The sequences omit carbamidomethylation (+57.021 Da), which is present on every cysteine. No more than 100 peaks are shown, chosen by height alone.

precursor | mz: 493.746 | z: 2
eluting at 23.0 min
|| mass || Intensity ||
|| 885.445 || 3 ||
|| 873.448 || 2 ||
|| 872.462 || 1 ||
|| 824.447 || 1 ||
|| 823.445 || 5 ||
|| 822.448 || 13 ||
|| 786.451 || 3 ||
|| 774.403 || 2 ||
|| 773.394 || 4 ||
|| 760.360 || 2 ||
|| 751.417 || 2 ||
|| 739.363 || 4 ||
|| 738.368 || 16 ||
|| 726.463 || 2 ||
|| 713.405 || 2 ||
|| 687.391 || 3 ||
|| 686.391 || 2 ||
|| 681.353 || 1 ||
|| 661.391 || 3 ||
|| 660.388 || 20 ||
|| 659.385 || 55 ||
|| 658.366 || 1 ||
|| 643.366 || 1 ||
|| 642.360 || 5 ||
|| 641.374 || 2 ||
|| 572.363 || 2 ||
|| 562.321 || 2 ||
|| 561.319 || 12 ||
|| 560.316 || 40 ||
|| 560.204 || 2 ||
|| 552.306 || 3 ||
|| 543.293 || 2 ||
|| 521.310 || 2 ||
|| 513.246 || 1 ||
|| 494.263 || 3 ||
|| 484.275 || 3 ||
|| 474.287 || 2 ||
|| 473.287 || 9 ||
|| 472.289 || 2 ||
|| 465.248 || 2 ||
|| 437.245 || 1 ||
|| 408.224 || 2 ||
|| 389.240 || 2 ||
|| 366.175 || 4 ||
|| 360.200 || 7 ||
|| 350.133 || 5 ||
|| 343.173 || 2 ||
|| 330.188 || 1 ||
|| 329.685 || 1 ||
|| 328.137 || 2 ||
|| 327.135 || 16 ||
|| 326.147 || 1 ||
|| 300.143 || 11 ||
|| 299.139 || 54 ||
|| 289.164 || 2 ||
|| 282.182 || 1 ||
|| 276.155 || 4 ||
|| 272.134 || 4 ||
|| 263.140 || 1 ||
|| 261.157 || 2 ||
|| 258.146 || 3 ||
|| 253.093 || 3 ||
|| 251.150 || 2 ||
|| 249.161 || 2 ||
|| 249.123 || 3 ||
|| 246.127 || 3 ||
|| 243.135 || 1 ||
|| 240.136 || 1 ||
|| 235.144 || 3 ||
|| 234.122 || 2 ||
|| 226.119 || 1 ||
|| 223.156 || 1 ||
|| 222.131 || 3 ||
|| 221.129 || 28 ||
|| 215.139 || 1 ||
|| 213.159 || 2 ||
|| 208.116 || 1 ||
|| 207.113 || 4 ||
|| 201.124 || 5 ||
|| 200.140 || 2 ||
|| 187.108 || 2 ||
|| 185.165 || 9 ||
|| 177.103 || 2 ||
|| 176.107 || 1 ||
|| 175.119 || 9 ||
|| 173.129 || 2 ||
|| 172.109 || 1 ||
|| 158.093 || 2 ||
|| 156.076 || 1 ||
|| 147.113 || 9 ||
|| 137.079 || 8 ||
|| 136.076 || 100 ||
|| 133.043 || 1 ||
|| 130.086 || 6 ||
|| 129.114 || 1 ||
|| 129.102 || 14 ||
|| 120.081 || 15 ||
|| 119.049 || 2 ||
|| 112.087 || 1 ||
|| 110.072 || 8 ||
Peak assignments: y1 (147.113) | y2 (276.155) | y3 (389.240) | y4 (552.306) | y5 (681.353) | y6 (738.368) | y7 (885.445) | b2 (249.123) | y1-H2O (129.102) | y1-NH3 (130.086) | y2-H2O (258.146) | a2 (221.129) | internal GEY (350.133) | imm F (120.081) | imm Y (136.076) | imm Y 13C (137.079) | a2 13C (222.131)
Interpretation: TFGEYIEK (99%)
Modifications: none; Chemical formula: C46H67N9O15; Calculated monoisotopic mass: 985.4757 Da; Matched intensity: 35%; Bonds covered: 7 of 7; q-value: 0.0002; Observed mass: 985.477 Da
Probably mixed in: YYVSLANR, charge 2, m/z 493.26; its peaks: y1 (175.119) | y2 (289.164) | b2 (327.135) | y3 (360.200) | y4 (473.287) | y5 (560.316) | y6 (659.385) | y7 (822.448)

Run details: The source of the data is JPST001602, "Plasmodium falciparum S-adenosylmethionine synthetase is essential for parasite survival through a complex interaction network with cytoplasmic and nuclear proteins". The sample: organism: Plasmodium falciparum; strain: NF54; extract: streptavidin pull-down of biotinylated proteins; method: nanoLC-MS/MS Orbitrap Exploris 480 DDA positive mode. Cleaved with trypsin. Fragmentation | HCD.